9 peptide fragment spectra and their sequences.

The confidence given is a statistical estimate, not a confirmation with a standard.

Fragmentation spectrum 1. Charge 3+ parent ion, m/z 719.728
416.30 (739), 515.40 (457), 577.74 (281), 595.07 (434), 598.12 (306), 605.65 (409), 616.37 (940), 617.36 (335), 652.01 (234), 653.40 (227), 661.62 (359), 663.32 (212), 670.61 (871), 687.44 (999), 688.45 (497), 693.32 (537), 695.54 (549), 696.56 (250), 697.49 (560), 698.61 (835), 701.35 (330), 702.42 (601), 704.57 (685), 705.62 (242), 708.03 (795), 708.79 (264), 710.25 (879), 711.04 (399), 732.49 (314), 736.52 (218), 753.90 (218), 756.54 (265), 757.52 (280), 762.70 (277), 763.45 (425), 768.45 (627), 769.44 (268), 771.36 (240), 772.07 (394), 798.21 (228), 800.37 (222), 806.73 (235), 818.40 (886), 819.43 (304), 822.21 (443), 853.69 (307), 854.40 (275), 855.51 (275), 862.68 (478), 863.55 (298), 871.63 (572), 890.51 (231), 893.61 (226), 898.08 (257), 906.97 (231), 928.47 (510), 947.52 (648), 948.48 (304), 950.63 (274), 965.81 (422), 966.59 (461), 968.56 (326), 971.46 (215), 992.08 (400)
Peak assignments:
m/z 416.30: y3
m/z 515.40: y4
m/z 616.37: y5
m/z 617.36: y5+i
m/z 652.01: y11(2+)
m/z 670.61: b12(2+)
m/z 687.44: y6
m/z 688.45: y6+i
m/z 695.54: y12(2+)
m/z 697.49: b6
m/z 768.45: b7
m/z 769.44: b7+i
m/z 771.36: b14(2+) or y14-18(2+)
m/z 818.40: y7
m/z 819.43: y7+i
m/z 822.21: b15(2+)
m/z 855.51: b8
m/z 871.63: b16(2+)
m/z 947.52: y8
m/z 948.48: y8+i
m/z 950.63: b9-18
m/z 968.56: b9
m/z 992.08: b18(2+)
Candidates, best first: {"LLKNEVASLNQEMATVLQR": 0.99}
Bonds covered: 11 of 18 | Observed mass: 2156.162 Da | Order taken from the database: L1-V6, N10-Q11, L17-Q18

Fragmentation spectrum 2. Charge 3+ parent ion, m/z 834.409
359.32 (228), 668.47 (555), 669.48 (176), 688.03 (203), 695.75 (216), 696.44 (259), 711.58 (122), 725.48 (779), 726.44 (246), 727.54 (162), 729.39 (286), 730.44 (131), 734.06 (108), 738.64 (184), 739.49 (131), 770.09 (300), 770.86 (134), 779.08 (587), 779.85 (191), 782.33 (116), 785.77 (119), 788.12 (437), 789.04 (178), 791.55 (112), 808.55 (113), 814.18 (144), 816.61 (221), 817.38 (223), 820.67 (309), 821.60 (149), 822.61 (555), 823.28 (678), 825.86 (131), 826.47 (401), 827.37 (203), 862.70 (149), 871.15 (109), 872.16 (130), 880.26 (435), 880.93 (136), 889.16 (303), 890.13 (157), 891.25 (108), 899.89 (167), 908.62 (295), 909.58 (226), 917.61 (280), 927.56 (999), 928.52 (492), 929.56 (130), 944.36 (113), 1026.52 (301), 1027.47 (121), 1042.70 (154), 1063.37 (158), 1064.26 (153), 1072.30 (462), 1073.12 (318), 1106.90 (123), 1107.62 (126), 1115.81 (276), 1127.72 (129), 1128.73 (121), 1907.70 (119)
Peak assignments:
m/z 359.32: y3
m/z 668.47: y6
m/z 669.48: y6+i
m/z 688.03: b13(2+)
m/z 725.48: y7
m/z 726.44: y7+i
m/z 729.39: b14-18(2+)
m/z 738.64: b14(2+)
m/z 788.12: b15(2+)
m/z 808.55: y8-18
m/z 826.47: y8
m/z 827.37: y8+i
m/z 872.16: y17(2+)
m/z 889.16: b17(2+)
m/z 908.62: b18-18(2+)
m/z 917.61: b18(2+)
m/z 927.56: y9
m/z 928.52: y9+i
m/z 944.36: b9
m/z 1026.52: y10
m/z 1027.47: y10+i
m/z 1042.70: y20(2+)
m/z 1072.30: b21(2+)
m/z 1106.90: y21(2+) or b22-18(2+)
m/z 1115.81: b22(2+)
m/z 1127.72: y11
Candidates, best first: {"SSDKPEDGQSQSQTVTTGPVLSPR": 0.99}
Bonds covered: 11 of 23 | Observed mass: 2500.205 Da | Order taken from the database: S1-K4, P5-D7, G8-Q9, S10-Q13, P19-L21, P23-R24

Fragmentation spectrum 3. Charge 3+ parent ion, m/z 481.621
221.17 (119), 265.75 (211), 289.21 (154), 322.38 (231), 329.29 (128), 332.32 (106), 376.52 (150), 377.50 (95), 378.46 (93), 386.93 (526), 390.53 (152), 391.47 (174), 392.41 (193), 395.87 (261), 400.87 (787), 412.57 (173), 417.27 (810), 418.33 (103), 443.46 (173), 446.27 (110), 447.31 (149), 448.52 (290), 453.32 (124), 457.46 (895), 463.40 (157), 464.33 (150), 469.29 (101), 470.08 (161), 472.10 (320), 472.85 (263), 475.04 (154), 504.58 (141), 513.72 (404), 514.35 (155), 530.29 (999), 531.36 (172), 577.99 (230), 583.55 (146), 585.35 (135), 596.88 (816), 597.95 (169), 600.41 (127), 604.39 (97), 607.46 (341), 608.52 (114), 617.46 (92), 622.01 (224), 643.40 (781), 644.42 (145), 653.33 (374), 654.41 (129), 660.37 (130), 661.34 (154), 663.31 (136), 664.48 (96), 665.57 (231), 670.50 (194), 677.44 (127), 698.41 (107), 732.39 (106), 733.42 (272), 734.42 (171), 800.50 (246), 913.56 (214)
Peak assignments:
m/z 289.21: y2
m/z 322.38: y5(2+)
m/z 329.29: b3
m/z 395.87: y6(2+)
m/z 400.87: b7(2+)
m/z 417.27: y3
m/z 418.33: y3+i
m/z 457.46: b8(2+)
m/z 513.72: b9(2+)
m/z 530.29: y4
m/z 531.36: y4+i
m/z 577.99: b10(2+)
m/z 622.01: y10(2+)
m/z 643.40: y5
m/z 644.42: y5+i
m/z 653.33: b6
m/z 654.41: b6+i
m/z 665.57: y11(2+)
m/z 800.50: b7
m/z 913.56: b8
Candidates, best first: {"LSKPNIFILQNR": 0.99}
Bonds covered: 8 of 11 | Observed mass: 1441.841 Da | Order taken from the database: P4-I6, N11-R12

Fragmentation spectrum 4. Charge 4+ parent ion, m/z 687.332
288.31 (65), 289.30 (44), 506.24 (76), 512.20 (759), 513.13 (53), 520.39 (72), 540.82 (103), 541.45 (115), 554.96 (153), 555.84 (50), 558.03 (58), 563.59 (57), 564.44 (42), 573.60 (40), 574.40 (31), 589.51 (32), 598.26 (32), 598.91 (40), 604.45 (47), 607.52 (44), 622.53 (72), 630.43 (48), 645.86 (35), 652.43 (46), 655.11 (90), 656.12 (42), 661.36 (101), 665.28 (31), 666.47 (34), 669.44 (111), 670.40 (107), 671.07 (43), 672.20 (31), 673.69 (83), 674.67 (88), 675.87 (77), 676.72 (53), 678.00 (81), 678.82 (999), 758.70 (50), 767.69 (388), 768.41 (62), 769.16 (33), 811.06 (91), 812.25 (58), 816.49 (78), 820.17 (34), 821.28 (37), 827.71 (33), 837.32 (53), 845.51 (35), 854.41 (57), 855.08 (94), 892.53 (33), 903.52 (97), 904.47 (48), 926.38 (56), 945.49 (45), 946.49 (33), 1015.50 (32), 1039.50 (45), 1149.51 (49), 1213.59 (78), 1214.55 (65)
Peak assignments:
m/z 512.20: y15(3+)
m/z 554.96: y11(2+) or b9-18(2+)
m/z 604.45: y12(2+)
m/z 655.11: y13(2+)
m/z 767.69: y15(2+)
m/z 811.06: y16(2+) or b14-18(2+)
m/z 854.41: y17(2+)
m/z 926.38: b7
m/z 1039.50: b8
m/z 1213.59: b10
m/z 1214.55: b10+i
Candidates, best first: {"KMMEEYNISSPQTVPATGPHGMVNK": 0.99}
Bonds covered: 5 of 24 | Observed mass: 2745.299 Da | Order taken from the database: K1-N7, P11-Q12, V14-K25

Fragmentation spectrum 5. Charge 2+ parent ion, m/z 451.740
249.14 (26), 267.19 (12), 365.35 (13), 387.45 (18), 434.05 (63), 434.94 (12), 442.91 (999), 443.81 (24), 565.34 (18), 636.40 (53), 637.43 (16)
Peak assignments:
m/z 249.14: b2-18
m/z 365.35: y3
m/z 442.91: prec-18(2+)
m/z 636.40: y6
m/z 637.43: y6+i
Candidates, best first: {"EHATVAFK": 0.99}
Bonds covered: 2 of 7 | Observed mass: 901.465 Da | Order taken from the database: E1-H2, A3-V5, A6-K8

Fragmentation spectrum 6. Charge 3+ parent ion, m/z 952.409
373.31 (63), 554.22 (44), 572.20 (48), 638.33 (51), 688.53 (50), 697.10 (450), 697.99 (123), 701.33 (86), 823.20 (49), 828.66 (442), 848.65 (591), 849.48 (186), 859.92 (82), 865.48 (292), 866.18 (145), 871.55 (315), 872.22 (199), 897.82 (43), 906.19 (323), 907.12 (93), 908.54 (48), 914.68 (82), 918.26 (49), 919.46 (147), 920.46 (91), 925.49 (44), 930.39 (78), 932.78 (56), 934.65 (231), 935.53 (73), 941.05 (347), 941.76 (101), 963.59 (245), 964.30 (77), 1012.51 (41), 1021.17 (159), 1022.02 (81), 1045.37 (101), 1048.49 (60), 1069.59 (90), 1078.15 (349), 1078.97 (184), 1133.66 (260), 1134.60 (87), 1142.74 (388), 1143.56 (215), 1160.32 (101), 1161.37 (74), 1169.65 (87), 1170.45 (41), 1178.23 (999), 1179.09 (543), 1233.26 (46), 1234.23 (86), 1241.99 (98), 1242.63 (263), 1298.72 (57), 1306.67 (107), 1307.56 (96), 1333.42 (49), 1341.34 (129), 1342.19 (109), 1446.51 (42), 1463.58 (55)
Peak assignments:
m/z 373.31: b3
m/z 554.22: b5-18
m/z 572.20: b5
m/z 638.33: y5
m/z 697.10: y12(2+)
m/z 701.33: b6
m/z 828.66: y22(3+)
m/z 848.65: y15(2+)
m/z 871.55: y23(3+)
m/z 906.19: y16(2+)
m/z 914.68: y24(3+)
m/z 919.46: y8
m/z 920.46: y8+i
m/z 930.39: b8
m/z 963.59: y17(2+)
m/z 1021.17: y18(2+)
m/z 1045.37: b9
m/z 1048.49: y9
m/z 1078.15: y19(2+)
m/z 1133.66: y20-18(2+)
m/z 1142.74: y20(2+)
m/z 1160.32: b10
m/z 1161.37: b10+i
m/z 1178.23: y21(2+)
m/z 1233.26: y22-18(2+)
m/z 1241.99: y22(2+)
m/z 1306.67: y23(2+)
m/z 1341.34: b24(2+)
m/z 1446.51: b13-17
m/z 1463.58: b13
Candidates, best first: {"NEEKAENDDDSTDSTREPAISNFDR": 0.99}
Bonds covered: 15 of 24 | Observed mass: 2854.205 Da | Order taken from the database: S11-D13, S14-R16, P18-I20, S21-D24

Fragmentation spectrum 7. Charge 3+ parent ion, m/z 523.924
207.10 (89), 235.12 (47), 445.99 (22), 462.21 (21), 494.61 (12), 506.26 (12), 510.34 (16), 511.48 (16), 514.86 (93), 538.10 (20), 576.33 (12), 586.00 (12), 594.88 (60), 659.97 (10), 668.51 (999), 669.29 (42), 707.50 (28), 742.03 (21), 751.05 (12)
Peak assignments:
m/z 207.10: a2
m/z 235.12: b2
m/z 594.88: y10(2+)
m/z 668.51: y11(2+)
m/z 742.03: y12(2+)
Candidates, best first: {"SFFESIDHIFAEK": 0.90}
Bonds covered: 3 of 12 | Observed mass: 1568.750 Da | Order taken from the database: E4-K13

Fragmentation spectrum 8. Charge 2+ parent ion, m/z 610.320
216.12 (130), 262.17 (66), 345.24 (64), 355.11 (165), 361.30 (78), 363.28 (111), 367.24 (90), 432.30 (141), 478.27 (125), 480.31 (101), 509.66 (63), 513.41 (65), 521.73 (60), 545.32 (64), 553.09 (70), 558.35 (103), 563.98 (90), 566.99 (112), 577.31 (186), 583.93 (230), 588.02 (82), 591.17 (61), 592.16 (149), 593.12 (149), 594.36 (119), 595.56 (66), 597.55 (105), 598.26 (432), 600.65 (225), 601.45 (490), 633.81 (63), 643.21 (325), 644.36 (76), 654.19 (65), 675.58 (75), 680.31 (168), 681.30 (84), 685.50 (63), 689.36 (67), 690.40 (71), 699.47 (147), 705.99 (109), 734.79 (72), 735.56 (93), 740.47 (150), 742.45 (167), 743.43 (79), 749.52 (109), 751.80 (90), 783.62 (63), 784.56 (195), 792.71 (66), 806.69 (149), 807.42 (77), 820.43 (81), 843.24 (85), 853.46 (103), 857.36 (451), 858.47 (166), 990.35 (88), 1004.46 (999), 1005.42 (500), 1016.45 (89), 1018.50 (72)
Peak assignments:
m/z 216.12: b2
m/z 345.24: b3-18
m/z 363.28: b3
m/z 367.24: y3
m/z 478.27: b4
m/z 480.31: y4
m/z 566.99: y9(2+)
m/z 577.31: b5
m/z 601.45: prec-18(2+)
m/z 643.21: y5
m/z 644.36: y5+i
m/z 740.47: b6
m/z 742.45: y6
m/z 743.43: y6+i
m/z 853.46: b7
m/z 857.36: y7
m/z 858.47: y7+i
m/z 1004.46: y8
m/z 1005.42: y8+i
m/z 1016.45: b8
Candidates, best first: {"SKFDVYLYGK": 0.99}
Bonds covered: 8 of 9 | Observed mass: 1218.625 Da | Order taken from the database: G9-K10

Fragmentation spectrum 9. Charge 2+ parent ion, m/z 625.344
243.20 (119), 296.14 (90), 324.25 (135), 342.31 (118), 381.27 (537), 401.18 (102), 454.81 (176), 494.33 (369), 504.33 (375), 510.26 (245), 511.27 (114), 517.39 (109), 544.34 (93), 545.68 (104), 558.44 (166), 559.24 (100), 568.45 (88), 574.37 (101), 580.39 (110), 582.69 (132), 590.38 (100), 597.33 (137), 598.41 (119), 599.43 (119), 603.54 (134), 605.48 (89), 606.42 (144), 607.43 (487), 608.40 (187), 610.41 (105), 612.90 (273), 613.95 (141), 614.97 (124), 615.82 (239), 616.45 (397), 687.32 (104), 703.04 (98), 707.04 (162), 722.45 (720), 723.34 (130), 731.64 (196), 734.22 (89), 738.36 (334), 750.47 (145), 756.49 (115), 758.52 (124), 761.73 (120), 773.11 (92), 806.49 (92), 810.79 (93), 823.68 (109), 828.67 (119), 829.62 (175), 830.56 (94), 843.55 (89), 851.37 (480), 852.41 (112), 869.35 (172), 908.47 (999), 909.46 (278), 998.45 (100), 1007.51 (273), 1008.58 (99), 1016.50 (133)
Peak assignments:
m/z 243.20: b2
m/z 324.25: b3-18
m/z 342.31: b3
m/z 381.27: y3
m/z 454.81: y7(2+)
m/z 494.33: y4
m/z 504.33: y8(2+)
m/z 510.26: b4-18
m/z 511.27: b4-18+i
m/z 590.38: y5-17
m/z 607.43: y5
m/z 608.40: y5+i
m/z 616.45: prec-18(2+)
m/z 722.45: y6
m/z 723.34: y6+i
m/z 738.36: b6-18
m/z 756.49: b6
m/z 908.47: y7
m/z 909.46: y7+i
m/z 1007.51: y8
m/z 1008.58: y8+i
m/z 1016.50: b8
Candidates, best first: {"ELVWDLIFSK": 0.99}
Bonds covered: 7 of 9 | Observed mass: 1248.673 Da | Order taken from the database: E1-L2, S9-K10

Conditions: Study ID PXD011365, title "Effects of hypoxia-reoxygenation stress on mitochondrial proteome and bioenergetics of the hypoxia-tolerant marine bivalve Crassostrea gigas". The sample originates from Magallana gigas. Proteins were proteolysed with trypsin. Fragment masses are of low resolution, good to about 0.5 m/z.